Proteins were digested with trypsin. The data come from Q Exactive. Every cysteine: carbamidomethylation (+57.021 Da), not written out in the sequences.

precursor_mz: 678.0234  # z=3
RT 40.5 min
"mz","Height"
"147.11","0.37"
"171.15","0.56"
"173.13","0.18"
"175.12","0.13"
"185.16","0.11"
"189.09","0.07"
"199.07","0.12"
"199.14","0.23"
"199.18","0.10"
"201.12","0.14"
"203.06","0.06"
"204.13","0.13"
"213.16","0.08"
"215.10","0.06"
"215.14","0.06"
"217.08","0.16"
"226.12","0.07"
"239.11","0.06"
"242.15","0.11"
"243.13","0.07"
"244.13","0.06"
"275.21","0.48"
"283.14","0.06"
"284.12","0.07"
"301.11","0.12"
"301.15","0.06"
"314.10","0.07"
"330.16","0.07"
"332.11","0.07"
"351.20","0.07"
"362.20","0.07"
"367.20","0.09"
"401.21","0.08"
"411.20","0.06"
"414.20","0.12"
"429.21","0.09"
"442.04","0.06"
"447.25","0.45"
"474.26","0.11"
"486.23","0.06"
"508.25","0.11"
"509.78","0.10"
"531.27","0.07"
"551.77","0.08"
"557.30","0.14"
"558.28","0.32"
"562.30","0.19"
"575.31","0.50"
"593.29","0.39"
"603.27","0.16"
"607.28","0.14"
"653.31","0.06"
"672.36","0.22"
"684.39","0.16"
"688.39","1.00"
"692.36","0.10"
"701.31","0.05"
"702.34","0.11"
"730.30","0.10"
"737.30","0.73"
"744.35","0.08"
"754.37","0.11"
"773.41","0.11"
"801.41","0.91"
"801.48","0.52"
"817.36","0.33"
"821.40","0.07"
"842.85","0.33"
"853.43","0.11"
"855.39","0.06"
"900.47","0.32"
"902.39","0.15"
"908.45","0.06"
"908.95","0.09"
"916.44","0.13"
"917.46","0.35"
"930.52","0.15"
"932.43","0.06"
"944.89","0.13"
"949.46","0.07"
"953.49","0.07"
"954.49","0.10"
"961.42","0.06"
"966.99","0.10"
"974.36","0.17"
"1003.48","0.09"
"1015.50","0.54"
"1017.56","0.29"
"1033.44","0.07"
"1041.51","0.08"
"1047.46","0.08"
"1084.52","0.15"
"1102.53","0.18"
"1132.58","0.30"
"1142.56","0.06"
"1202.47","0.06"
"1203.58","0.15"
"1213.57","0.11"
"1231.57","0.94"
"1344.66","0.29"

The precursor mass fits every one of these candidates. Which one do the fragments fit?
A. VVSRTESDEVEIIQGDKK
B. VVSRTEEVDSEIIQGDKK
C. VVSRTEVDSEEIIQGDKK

Chosen: B (VVSRTEEVDSEIIQGDKK).

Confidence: 99%
Fragment annotation: 688.39 [y6], 1231.57 [b11], 801.41 [b7], 171.15 [a2], 1015.50 [b9], 801.48 [y7], 575.31 [y5], 275.21 [y2], 447.25 [y4], 147.11 [y1], 917.46 [y16^2+], 558.28 [y5-NH3], 900.47 [b8], 1132.58 [y10], 1344.66 [b12], 1017.56 [y9], 199.14 [b2], 672.36 [b6], 1102.53 [b10], 217.08 [int SE], 1084.52 [b10-H2O], 930.52 [y8], 1203.58 [a11], 557.30 [y5-H2O], 607.28 [b11-H2O^2+], 414.20 [int IQGD], 199.07 [int SE-H2O], 301.11 [int QGD], 773.41 [a7], 242.15 [int IQ], 508.25 [b9^2+], 1213.57 [b11-H2O], 966.99 [y17^2+], 908.95 [y16-NH3^2+], 429.21 [int QGDK], 401.21 [b7^2+], 551.77 [b10^2+], 332.11 [int DSE], 314.10 [int DSE-H2O], 189.09 [int SE-CO], 243.13 [int EI], 330.16 [int SEI], 244.13 [int DK], 215.10 [int VD], 908.45 [y16-H2O^2+], 203.06 [int DS], 301.15 [int GDK], 215.14 [int EI-CO]